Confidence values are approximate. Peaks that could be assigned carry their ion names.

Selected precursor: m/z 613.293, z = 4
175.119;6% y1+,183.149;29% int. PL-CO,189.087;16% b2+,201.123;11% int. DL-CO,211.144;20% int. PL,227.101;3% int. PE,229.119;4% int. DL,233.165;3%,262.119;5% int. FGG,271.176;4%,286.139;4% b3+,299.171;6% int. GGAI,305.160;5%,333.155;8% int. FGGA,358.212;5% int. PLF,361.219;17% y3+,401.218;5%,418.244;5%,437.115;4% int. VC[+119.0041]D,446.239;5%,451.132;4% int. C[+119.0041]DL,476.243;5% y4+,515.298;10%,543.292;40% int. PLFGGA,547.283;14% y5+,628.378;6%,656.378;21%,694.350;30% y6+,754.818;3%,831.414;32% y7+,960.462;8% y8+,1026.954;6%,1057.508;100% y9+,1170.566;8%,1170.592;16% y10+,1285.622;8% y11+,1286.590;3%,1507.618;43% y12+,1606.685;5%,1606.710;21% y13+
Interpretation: STPLFGGAIVC[+119.0041]DLPEHFADVSR
Match confidence: good, 85%
Alternatives: -
Theoretical neutral mass: 2449.1406 Da; From protein: Ran guanine nucleotide release factor (SMACR_05916, A0A8S8ZTW3); Residues: 6-27; Protein's organism: Sordaria macrospora; Measured neutral mass: 2449.143 Da

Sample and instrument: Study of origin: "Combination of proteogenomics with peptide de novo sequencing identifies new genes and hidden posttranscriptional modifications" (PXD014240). Taxonomy: Sordaria macrospora. Conditions of this sample: strain: R19027 (wild type); genotype: wild type; genome: PRJNA391581; material: mycelium; time: 7 days; medium: BMM liquid medium; method: trypsin digestion, pH 8. Proteins were proteolysed with trypsin.